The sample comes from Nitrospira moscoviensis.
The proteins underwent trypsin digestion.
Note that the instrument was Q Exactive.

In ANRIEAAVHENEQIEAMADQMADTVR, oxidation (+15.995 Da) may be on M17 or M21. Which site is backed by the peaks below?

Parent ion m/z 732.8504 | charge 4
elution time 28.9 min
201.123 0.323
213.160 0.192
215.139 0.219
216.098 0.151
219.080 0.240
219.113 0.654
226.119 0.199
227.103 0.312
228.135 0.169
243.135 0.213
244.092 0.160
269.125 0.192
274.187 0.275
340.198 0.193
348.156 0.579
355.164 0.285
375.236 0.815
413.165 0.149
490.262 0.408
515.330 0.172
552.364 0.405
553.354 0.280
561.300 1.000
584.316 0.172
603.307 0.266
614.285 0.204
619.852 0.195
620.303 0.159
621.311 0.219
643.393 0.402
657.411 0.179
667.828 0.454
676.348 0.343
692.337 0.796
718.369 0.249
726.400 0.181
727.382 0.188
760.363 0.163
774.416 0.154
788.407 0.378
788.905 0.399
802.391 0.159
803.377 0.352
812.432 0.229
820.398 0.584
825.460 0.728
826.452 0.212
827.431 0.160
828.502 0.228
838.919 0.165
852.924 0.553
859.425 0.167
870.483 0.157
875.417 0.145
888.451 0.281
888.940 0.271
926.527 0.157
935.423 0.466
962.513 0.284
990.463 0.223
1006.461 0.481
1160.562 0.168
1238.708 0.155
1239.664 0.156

It sits on M17: ANRIEAAVHENEQIEAM[+15.9949]ADQMADTVR. Judged by y6+ at 692.337, y7+ at 820.398 and y9+ at 1006.461, the fit is to M17 and not to M21.

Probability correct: 99%
Peak labels: {"internal TV": 201.123, "internal IE-CO": 215.139, "internal EN-CO": 216.098, "internal AM[+15.9949]": 219.080, "internal IE": 243.135, "internal EN": 244.092, "y2+": 274.187, "y3+": 375.236, "y4+": 490.262, "y5+": 561.300, "b5+": 584.316, "b11++": 603.307, "b12++": 667.828, "y6+": 692.337, "b7+": 726.400, "b14++": 788.407, "b14++ iso1": 788.905, "y7-H2O+": 802.391, "y7-NH3+": 803.377, "y7+": 820.398, "b8+": 825.460, "b15++": 852.924, "b16++": 888.451, "y8+": 935.423, "b9+": 962.513, "y9+": 1006.461}